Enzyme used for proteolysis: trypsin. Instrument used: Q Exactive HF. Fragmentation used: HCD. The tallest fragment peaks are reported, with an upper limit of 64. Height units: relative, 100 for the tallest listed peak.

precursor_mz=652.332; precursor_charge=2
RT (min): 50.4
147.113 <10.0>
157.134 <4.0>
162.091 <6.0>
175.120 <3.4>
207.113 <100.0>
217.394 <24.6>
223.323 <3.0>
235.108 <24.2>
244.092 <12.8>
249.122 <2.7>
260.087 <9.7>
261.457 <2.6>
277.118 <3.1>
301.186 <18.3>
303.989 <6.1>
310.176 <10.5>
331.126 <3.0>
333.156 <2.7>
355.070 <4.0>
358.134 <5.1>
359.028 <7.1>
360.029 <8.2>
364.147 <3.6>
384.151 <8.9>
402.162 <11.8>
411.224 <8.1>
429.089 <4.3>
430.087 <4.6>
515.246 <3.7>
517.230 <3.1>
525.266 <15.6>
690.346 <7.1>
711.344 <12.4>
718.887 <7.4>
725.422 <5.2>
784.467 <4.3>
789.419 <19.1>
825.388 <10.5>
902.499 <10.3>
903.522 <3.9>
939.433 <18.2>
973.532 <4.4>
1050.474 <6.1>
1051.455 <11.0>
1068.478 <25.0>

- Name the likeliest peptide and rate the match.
  1. SGDAAIVEM[Oxidation]IPGK [confident]

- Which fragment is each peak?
  147.113 = y1; 244.092 = int(GDA); 260.087 = b3; 301.186 = y3; 331.126 = b4; 384.151 = b5-H2O; 402.162 = b5; 515.246 = b6; 690.346 = y6; 725.422 = y7-CH4SO; 789.419 = y7; 902.499 = y8; 973.532 = y9

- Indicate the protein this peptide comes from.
  Elongation factor 1-alpha (eef1a1a, Q6P969), residues 396 to 408.